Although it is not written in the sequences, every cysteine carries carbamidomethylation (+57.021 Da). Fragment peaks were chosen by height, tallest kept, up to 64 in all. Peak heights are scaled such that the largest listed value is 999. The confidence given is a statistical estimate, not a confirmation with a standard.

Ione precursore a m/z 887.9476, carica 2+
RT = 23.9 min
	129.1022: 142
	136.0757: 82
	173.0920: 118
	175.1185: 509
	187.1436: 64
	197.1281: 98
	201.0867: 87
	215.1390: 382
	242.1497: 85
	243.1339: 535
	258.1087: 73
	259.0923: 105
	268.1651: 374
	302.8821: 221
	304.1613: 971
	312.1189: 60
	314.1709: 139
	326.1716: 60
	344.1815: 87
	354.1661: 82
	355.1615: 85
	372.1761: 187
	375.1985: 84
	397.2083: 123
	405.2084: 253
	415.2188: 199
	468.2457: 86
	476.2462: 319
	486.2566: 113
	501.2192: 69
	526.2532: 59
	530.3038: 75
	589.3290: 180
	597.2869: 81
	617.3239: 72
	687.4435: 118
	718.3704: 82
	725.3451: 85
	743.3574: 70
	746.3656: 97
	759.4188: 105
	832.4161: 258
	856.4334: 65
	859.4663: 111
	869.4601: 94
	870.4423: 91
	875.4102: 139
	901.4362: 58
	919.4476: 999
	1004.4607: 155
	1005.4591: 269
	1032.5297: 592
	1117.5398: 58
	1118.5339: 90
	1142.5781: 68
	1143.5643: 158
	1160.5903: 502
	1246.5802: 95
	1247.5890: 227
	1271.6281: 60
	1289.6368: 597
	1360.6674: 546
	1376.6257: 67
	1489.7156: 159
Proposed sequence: ATLQ[+0.9840]AEQLSNELATER
Probability correct: 99%
Alternatives: -
PTMs: deamidation on Q4
Theoretical neutral mass: 1773.8745 Da
Error: +3.5 ppm
Matched intensity: 75%
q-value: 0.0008
From protein: Myosin-11 (Myh11, O08638)
Neutral mass: 1773.881 Da
Residues whose order the peaks leave open: A1-T2
What each peak is:
m/z 919.4476: y8
m/z 304.1613: y2
m/z 1289.6368: y11
m/z 1032.5297: y9
m/z 1360.6674: y12
m/z 243.1339: LQ[+0.9840] internal
m/z 175.1185: y1
m/z 1160.5903: y10
m/z 215.1390: TL internal
m/z 268.1651: b3-H2O
m/z 476.2462: y4
m/z 832.4161: y7
m/z 405.2084: y3
m/z 415.2188: b4
m/z 589.3290: y5
m/z 1489.7156: y13
m/z 1143.5643: y10-NH3
m/z 314.1709: LQ[+0.9840]A internal
m/z 397.2083: b4-H2O
m/z 173.0920: b2
m/z 486.2566: b5
m/z 197.1281: TL-H2O internal
m/z 344.1815: TLQ[+0.9840] internal
m/z 201.0867: Q[+0.9840]A internal
m/z 468.2457: b5-H2O
m/z 725.3451: b7-H2O
m/z 242.1497: QL internal
m/z 718.3704: y6
m/z 597.2869: b6-H2O
m/z 258.1087: EQ internal
m/z 743.3574: b7
m/z 1142.5781: y10-H2O
m/z 856.4334: b8
m/z 187.1436: TL-CO internal
m/z 1271.6281: y11-H2O
m/z 326.1716: TLQ[+0.9840]-H2O internal
m/z 901.4362: y8-H2O

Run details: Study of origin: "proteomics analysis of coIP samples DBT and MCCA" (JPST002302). Sample: Mus musculus. Sample conditions: treatment: IgG control pull-down. Peptides were generated by digestion with trypsin. Instrument: Q Exactive (fragmentation by HCD).